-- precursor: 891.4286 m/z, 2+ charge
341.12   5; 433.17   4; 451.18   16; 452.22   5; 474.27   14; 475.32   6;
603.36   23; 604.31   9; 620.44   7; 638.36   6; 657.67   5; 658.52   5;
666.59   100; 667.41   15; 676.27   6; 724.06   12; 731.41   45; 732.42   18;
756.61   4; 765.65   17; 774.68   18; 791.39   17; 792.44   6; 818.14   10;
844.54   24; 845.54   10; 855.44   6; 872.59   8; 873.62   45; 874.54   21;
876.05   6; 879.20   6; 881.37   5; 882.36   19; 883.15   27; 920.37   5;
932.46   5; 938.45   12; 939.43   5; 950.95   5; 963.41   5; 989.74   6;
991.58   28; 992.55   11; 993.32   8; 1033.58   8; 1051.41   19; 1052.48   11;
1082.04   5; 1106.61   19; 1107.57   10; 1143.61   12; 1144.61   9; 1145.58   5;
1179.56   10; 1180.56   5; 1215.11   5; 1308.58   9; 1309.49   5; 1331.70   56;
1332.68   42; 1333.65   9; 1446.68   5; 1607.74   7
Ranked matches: {"FSTDPQDFIQEWLR": 0.99}
PTMs: none
Chemical formula: C82H116N20O25
Matched intensity: 72%
Backbone bonds with an ion: 11 of 13
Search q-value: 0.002
Protein: SWI/SNF-related matrix-associated actin-dependent regulator of chromatin subfamily D member 2 (SMARCD2, Q92925)
Cleavage: one end was not made by the enzyme
Peaks accounted for: 666.59 [y_10 2+] | 1331.70 [y_10] | 731.41 [y_5] | 1332.68 [y_10 M+1] | 991.58 [y_7] | 844.54 [y_6] | 603.36 [y_4] | 882.36 [p-H2O 2+] | 1051.41 [b_9] | 1106.61 [y_8] | 774.68 [y_12 2+] | 732.42 [y_5 M+1] | 765.65 [y_12-H2O 2+] | 791.39 [b_7] | 451.18 [b_4] | 474.27 [y_3] | 724.06 [y_11 2+] | 938.45 [b_8] | 1052.48 [b_9 M+1] | 992.55 [y_7 M+1] | 818.14 [y_13 2+] | 1107.57 [y_8 M+1] | 1179.56 [b_10] | 845.54 [y_6 M+1] | 1308.58 [b_11] | 604.31 [y_4 M+1] | 1033.58 [b_9-H2O] | 1607.74 [b_13] | 792.44 [b_7 M+1] | 676.27 [b_6] | 920.37 [b_8-H2O] | 1309.49 [b_11 M+1] | 1446.68 [y_11] | 452.22 [b_4 M+1] | 939.43 [b_8 M+1] | 1180.56 [b_10 M+1] | 433.17 [b_4-H2O]

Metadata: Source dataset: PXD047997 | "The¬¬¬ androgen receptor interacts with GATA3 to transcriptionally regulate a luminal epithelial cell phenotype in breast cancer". Sample origin: Homo sapiens. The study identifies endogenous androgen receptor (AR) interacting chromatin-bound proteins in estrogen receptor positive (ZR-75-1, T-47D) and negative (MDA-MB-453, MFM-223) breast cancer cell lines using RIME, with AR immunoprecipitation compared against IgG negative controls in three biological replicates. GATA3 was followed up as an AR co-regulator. Experimental condition: material: breast cancer cell line chromatin; extract: chromatin immunoprecipitation (RIME). Enzyme used for proteolysis: trypsin. For these measurements the instrument was LTQ Orbitrap Velos and fragmentation was done by CID. Fragment masses are of low resolution, good to about 0.5 m/z.